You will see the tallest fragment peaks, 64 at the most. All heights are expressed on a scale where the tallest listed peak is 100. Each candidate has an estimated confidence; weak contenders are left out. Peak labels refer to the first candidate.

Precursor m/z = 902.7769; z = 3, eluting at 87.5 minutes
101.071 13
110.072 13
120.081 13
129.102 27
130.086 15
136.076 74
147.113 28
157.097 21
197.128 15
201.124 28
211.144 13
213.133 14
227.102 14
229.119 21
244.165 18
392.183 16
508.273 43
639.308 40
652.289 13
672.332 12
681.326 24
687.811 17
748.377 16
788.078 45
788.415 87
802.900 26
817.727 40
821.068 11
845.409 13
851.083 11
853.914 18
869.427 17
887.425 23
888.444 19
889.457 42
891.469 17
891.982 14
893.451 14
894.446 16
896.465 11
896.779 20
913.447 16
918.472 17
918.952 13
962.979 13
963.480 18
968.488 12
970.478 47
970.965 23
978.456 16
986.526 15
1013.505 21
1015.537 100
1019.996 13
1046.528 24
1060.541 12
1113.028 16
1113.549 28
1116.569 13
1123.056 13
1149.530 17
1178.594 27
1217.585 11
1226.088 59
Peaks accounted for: 147.113 (y1 +K), 639.308 (y5), 970.478 (y18++), 1019.996 (y19++ +V), 1113.028 (y21++ +DA), 1226.088 (y23++ +PE), 817.727 (y23+++), 157.097 (b2 +GV), 130.086 (y1-NH3), 1046.528 (y20-H2O++), 1217.585 (y23-NH3++), 968.488 (b20-NH3++), 129.102 (a2), 896.779 (p-H2O+++), 110.072 (imm. H)
Candidates:
* GVVPEDAVETLAGSLGTREADPEHEK (strong)
Elemental formula: C114H184N32O44; Precursor error: -2.0 ppm; Intensity explained: 26%; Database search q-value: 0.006; Protein's organism: Mus musculus; Measured neutral mass: 2705.309 Da; Order not fixed by the main ion series: G1-V2, P4-E5, D6-A7, E9-D21, P22-E25

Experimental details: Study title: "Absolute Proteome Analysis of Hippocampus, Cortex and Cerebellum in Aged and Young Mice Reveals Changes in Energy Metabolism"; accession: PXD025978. Material from Mus musculus was analysed. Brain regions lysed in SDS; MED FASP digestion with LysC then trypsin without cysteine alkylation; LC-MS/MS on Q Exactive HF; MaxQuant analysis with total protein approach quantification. The sample: strain: C57BL/10J; extract: SDS lysate, MED FASP LysC and trypsin digest. Protein cleavage by trypsin. Instrument: Q Exactive HF; fragmentation: HCD.